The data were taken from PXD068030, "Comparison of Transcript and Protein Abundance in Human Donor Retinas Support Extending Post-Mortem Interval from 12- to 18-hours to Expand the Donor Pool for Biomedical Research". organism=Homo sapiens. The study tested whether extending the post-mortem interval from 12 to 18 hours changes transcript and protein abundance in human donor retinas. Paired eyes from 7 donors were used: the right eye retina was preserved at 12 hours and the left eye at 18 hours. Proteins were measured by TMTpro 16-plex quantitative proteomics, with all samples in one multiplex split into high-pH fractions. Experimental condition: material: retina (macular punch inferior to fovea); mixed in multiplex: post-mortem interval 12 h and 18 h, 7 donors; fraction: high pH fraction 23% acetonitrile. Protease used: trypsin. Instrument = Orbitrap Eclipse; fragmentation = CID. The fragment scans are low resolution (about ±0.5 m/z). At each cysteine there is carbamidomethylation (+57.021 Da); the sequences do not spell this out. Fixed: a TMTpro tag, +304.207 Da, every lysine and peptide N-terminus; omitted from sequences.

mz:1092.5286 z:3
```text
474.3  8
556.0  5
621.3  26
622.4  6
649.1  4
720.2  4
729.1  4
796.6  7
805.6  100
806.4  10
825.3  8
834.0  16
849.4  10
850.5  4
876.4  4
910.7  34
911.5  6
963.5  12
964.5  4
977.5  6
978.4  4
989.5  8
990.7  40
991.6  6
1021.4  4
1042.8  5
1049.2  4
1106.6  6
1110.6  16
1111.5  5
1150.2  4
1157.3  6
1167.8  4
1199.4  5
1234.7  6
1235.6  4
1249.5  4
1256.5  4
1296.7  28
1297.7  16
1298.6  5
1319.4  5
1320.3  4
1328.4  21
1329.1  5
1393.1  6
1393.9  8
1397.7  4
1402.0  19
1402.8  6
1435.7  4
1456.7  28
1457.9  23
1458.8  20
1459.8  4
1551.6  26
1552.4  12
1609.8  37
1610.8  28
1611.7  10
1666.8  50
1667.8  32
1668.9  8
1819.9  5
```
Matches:
1) EINSTNFGECPIPDYQEQDIFLWR (prob. 0.99)
Modified residues: only the fixed ones | Cleavages seen: 12 of 23 | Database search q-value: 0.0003 | Protein: Membrane-associated guanylate kinase, WW and PDZ domain-containing protein 1 (MAGI1, Q96QZ7) | Position in protein: 823-846 | Species: Homo sapiens | Neutral mass: 3274.564 Da | Order not fixed by the main ion series: E1-N6, G8-E9, P11-I12, P13-D14, Q18-I20, L22-W23
Ion assignments: 474.3 = y3+, 621.3 = y4+, 977.5 = y7+, 1106.6 = y8+, 1234.7 = y9+, 1397.7 = y10+, 1609.8 = y12+, 805.6 = y12++, 1819.9 = y14+, 910.7 = y14++, 990.7 = y15++, 1157.3 = y18++, 963.5 = b6+, 1110.6 = b7+, 1296.7 = b9+, 1456.7 = b10+, 1666.8 = b12+, 834.0 = b12++, 1150.2 = b17++, 1328.4 = b20++, 1402.0 = b21++, 1551.6 = b23++, 849.4 = y6+ or b5+, 622.4 = y4+ isotope, 964.5 = b6+ isotope, 1111.5 = b7+ isotope, 1235.6 = y9+ isotope, 1297.7 = b9+ isotope, 1457.9 = b10+ isotope, 1610.8 = y12+ isotope, 1667.8 = b12+ isotope